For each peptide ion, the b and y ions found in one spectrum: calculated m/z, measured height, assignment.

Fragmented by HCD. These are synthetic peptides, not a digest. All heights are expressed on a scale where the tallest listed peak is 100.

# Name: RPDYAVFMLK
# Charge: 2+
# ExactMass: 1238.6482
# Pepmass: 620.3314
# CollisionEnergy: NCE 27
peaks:
	mz 147.113 intens 67 = y1
	mz 254.161 intens 13 = b2
	mz 260.197 intens 46 = y2
	mz 369.188 intens 32 = b3
	mz 391.237 intens 13 = y3
	mz 425.216 intens 13 = b7++
	mz 538.306 intens 10 = y4
	mz 603.289 intens 14 = b5
	mz 702.357 intens 43 = b6
	mz 849.425 intens 67 = b7
	mz 871.475 intens 20 = y7
	mz 980.466 intens 100 = b8
	mz 1083.554 intens 10 = y9
	mz 1093.550 intens 67 = b9

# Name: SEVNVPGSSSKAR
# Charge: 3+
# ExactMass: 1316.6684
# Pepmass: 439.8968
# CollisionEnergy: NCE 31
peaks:
	mz 175.119 intens 2 = y1
	mz 217.082 intens 39 = b2
	mz 246.156 intens 1 = y2
	mz 316.150 intens 3 = b3
	mz 318.177 intens 2 = y6++
	mz 346.688 intens 5 = y7++
	mz 374.251 intens 1 = y3
	mz 395.214 intens 100 = y8++
	mz 430.193 intens 2 = b4
	mz 444.749 intens 8 = y9++
	mz 461.283 intens 4 = y4
	mz 501.770 intens 1 = y10++
	mz 529.262 intens 1 = b5
	mz 548.315 intens 5 = y5
	mz 551.304 intens 2 = y11++
	mz 635.347 intens 8 = y6
	mz 692.369 intens 26 = y7
	mz 789.421 intens 87 = y8
	mz 888.490 intens 3 = y9

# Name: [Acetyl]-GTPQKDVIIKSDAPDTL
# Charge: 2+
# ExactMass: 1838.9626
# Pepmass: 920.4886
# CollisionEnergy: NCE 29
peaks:
	mz 201.087 intens 2 = b2
	mz 233.150 intens 13 = y2
	mz 298.140 intens 2 = b3
	mz 348.177 intens 2 = y3
	mz 445.229 intens 100 = y4
	mz 516.266 intens 28 = y5
	mz 554.293 intens 2 = b5
	mz 605.346 intens 2 = b11++
	mz 631.293 intens 2 = y6
	mz 662.859 intens 8 = b12++
	mz 669.320 intens 25 = b6
	mz 698.378 intens 6 = b13++
	mz 707.893 intens 6 = y13++
	mz 718.325 intens 9 = y7
	mz 746.904 intens 3 = b14++
	mz 768.389 intens 25 = b7
	mz 804.417 intens 31 = b15++
	mz 820.449 intens 47 = y15++
	mz 846.420 intens 43 = y8
	mz 854.941 intens 10 = b16++
	mz 870.973 intens 5 = y16++
	mz 881.473 intens 19 = b8
	mz 959.504 intens 23 = y9
	mz 994.557 intens 18 = b9
	mz 1072.589 intens 14 = y10
	mz 1122.652 intens 10 = b10
	mz 1171.657 intens 10 = y11
	mz 1209.684 intens 4 = b11
	mz 1286.684 intens 16 = y12
	mz 1324.711 intens 14 = b12
	mz 1395.748 intens 33 = b13
	mz 1414.779 intens 7 = y13

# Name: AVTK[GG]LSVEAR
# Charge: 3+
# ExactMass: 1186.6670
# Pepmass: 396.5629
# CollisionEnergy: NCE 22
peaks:
	mz 171.113 intens 25 = b2
	mz 246.156 intens 12 = y2
	mz 375.199 intens 30 = y3
	mz 458.764 intens 9 = y7++
	mz 474.267 intens 20 = y4
	mz 509.288 intens 100 = y8++
	mz 514.298 intens 4 = b4
	mz 558.822 intens 7 = y9++
	mz 561.299 intens 41 = y5
	mz 674.383 intens 35 = y6
	mz 714.414 intens 5 = b6